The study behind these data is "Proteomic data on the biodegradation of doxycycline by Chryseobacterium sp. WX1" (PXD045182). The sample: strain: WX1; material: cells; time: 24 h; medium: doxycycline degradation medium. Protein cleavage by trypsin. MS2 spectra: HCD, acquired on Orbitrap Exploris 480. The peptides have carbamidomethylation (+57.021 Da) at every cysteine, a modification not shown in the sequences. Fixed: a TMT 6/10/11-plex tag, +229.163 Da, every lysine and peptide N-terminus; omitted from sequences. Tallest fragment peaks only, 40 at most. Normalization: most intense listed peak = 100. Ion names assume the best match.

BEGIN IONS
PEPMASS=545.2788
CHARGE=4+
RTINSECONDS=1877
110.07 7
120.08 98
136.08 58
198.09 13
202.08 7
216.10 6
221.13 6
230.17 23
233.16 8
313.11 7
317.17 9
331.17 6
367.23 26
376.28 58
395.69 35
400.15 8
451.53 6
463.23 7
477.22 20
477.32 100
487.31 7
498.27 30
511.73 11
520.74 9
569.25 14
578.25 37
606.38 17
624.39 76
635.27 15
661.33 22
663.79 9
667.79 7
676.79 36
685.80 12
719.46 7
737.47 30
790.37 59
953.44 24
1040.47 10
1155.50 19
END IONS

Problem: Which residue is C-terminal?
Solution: The residue is lysine (K).

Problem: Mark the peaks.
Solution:
- y1 +K, 376.28
- y2 +T, 477.32
- y3 +F, 624.39
- y4 +L, 737.47
- b1 +H, 367.23
- b2 +M, 498.27
- b3 +Y, 661.33
- b3++, 331.17
- b4 +E, 790.37
- b4++, 395.69
- b5 +Y, 953.44
- b5++, 477.22
- b6 +S, 1040.47
- b6++, 520.74
- b7 +D, 1155.50
- b7++, 578.25
- b8++ +N, 635.27
- b9++ +T, 685.80
- y3-H2O, 606.38
- y4-H2O, 719.46
- b6-H2O++, 511.73
- b7-H2O++, 569.25
- b9-H2O++, 676.79
- internal-NT-H2O, 198.09
- internal-NT, 216.10
- Imm-H, 110.07
- Imm-F, 120.08
- Imm-Y, 136.08
- whole tag, 230.17

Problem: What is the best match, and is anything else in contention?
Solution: HMYEYSDNTALFTK
Confidence: 99%